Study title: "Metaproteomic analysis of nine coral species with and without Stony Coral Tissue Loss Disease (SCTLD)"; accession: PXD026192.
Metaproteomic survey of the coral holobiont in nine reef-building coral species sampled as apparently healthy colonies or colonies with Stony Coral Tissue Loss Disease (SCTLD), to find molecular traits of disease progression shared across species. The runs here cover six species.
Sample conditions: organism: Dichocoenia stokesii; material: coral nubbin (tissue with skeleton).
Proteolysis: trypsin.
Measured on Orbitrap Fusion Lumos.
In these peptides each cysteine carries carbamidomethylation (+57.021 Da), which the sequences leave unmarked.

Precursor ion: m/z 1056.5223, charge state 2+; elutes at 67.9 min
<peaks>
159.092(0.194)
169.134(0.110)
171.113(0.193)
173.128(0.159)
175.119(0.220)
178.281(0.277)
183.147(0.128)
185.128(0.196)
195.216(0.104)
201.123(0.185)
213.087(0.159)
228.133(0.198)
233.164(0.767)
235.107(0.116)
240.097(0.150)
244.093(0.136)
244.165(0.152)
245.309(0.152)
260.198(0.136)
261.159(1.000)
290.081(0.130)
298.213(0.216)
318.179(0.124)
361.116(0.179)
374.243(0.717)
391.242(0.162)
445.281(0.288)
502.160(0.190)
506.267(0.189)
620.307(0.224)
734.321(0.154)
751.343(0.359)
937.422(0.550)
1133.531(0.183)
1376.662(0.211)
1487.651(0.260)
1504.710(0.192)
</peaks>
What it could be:
- FLLAVQDQM(ox)LWMNDMLK (0.99)
Elemental formula: C95H150N22O26S3; Monoisotopic mass: 2111.0254 Da; Share of listed intensity explained: 65%
Identified fragments:
| m/z | ion |
|---|---|
| 159.092 | imm W |
| 171.113 | internal AV |
| 185.128 | internal LA |
| 228.133 | internal VQ |
| 233.164 | a2+ |
| 244.093 | internal QD |
| 260.198 | y2+ |
| 261.159 | b2+ |
| 298.213 | internal LLA |
| 361.116 | internal MND |
| 374.243 | b3+ |
| 391.242 | y3+ |
| 445.281 | b4+ |
| 506.267 | y4+ |
| 620.307 | y5+ |
| 734.321 | y6-NH3+ |
| 751.343 | y6+ |
| 937.422 | y7+ |